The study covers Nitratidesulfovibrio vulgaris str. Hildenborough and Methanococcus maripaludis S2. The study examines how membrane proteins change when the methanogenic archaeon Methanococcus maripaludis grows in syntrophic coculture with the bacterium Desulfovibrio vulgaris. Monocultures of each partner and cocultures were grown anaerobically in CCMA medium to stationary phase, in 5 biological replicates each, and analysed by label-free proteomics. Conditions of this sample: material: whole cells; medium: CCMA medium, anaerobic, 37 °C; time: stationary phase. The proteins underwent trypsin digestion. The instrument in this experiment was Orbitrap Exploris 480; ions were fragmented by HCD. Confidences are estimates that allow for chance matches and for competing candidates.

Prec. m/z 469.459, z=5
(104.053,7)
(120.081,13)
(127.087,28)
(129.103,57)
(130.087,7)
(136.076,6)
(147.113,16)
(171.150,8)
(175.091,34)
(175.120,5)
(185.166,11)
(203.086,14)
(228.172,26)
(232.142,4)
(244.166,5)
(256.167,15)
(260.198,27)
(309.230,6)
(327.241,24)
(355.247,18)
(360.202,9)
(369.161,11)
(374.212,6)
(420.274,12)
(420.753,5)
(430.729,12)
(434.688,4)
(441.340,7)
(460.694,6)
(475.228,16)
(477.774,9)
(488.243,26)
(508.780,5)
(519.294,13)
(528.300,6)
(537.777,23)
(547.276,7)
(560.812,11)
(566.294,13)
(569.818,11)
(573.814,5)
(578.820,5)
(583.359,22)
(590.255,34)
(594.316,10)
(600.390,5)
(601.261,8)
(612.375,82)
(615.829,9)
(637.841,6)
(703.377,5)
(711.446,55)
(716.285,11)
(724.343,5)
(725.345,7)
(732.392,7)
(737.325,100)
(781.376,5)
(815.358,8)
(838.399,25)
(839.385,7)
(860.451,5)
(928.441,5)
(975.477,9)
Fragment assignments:
mz,ion
129.103,y1-H2O
130.087,y1-NH3
147.113,y1
260.198,y2
355.247,b3
420.753,b7^2
430.729,y9^2
477.774,b8^2
488.243,y10^2
519.294,b9-H2O^2
528.300,b9^2
537.777,y11^2
547.276,y5
569.818,b10-H2O^2
578.820,b10^2
583.359,b5
594.316,y12^2
732.392,y7
860.451,y9
975.477,y10
Leading candidate: RVVIDKENTTIVDGAGKGDDIK
Match confidence: 99%
Runners-up: none
Modified residues: none | Molecular formula: C99H171N29O36 | Share of listed intensity explained: 30% | Cleavages seen: 13 of 21 | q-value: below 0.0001 | Protein's organism: Nitratidesulfovibrio vulgaris | Order taken from the database: R1-V3, I4-D5, K6-E7, G14-A15, G16-K17, G18-D20
Looks chimeric with: AMFDDQGR [z=2] - y1 175.120, b2 203.086, y2 232.142, y3 360.202, y4 475.228, y5 590.255, y6 737.325